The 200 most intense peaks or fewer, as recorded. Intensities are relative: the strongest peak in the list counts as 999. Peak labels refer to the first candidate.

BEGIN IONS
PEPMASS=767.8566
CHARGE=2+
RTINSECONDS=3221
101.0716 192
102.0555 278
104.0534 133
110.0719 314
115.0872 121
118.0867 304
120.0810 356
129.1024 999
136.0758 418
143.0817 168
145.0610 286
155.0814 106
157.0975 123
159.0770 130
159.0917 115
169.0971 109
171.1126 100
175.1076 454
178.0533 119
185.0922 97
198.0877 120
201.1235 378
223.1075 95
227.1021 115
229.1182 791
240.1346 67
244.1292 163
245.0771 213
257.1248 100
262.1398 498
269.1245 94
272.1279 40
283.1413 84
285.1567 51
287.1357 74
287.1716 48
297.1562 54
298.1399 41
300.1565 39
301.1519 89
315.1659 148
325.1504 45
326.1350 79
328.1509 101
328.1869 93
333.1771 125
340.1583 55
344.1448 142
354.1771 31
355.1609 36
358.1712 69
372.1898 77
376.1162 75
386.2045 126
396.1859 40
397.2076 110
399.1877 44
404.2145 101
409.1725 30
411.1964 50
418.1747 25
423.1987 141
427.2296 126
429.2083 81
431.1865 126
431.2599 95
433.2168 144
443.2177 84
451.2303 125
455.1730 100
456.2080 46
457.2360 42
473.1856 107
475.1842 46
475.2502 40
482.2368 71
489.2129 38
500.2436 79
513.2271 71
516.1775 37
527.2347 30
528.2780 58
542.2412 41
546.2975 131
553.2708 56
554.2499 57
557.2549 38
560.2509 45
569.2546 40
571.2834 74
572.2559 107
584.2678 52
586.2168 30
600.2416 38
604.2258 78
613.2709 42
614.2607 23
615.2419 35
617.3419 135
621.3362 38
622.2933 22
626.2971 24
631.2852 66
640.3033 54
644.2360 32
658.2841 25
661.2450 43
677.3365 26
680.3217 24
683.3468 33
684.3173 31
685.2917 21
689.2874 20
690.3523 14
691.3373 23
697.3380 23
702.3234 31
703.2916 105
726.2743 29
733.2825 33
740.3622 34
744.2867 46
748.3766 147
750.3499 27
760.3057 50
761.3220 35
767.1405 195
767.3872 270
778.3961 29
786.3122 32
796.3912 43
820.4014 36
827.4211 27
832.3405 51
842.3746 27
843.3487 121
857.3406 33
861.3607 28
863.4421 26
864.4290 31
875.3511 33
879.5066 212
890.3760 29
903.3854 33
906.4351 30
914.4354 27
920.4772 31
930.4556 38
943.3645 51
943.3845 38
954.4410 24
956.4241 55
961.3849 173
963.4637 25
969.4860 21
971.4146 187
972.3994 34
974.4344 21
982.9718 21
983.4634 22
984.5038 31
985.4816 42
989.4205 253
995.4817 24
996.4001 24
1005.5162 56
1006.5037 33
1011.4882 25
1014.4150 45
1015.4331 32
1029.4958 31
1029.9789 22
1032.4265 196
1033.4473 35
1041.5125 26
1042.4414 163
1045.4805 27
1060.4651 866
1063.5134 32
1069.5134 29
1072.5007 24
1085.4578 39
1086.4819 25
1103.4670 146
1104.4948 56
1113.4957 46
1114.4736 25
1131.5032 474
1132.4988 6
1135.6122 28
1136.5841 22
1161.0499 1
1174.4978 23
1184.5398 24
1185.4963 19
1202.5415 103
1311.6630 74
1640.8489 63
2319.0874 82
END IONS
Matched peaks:
118.09: y1
175.11: y2
262.14: y3
333.18: y4
404.21: y5
475.25: y6
546.30: y7
963.46: y11
229.12: b2
328.19: b3
443.22: b4
572.26: b5
703.29: b6
760.31: b7
861.36: b8
989.42: b9
1060.47: b10
1131.50: b11
1202.54: b12
157.10: y2-H2O
244.13: y3-H2O
315.17: y4-H2O
386.20: y5-H2O
457.24: y6-H2O
528.28: y7-H2O
554.25: b5-H2O
685.29: b6-H2O
843.35: b8-H2O
971.41: b9-H2O
972.40: b9-NH3
1042.44: b10-H2O
1113.50: b11-H2O
1114.47: b11-NH3
1184.54: b12-H2O
1185.50: b12-NH3
201.12: a2
269.12: internal GTQ-H2O
283.14: internal TQA-H2O
285.16: internal AAAA
287.14: internal GTQ
301.15: internal TQA
326.14: internal EVD-H2O
344.14: internal EVD
358.17: internal GTQA
372.19: internal TQAA
376.12: internal DEM
418.17: internal MGTQ
473.19: internal EVDE
475.18: internal VDEM
101.07: Imm-Q
102.06: Imm-E
104.05: Imm-M
1132.50: b11 isotope
Leading candidate: VEVDEMGTQAAAASGV
Reliability: firm, 99%
PTMs: none | Chemical formula: C62H103N17O26S | Theoretical neutral mass: 1533.6981 Da | Intensity explained: 43% | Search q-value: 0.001 | From protein: Serpin B12 (Serpinb12, Q9D7P9) | Species: Mus musculus | Neutral mass: 1533.699 Da | Stretches of unproven order: V1-E2

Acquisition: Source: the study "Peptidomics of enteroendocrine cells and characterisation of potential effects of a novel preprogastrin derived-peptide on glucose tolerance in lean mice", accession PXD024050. Organism of origin: Mus musculus. Peptides analyzed as is, no protease digest. Spectra were acquired on Q Exactive.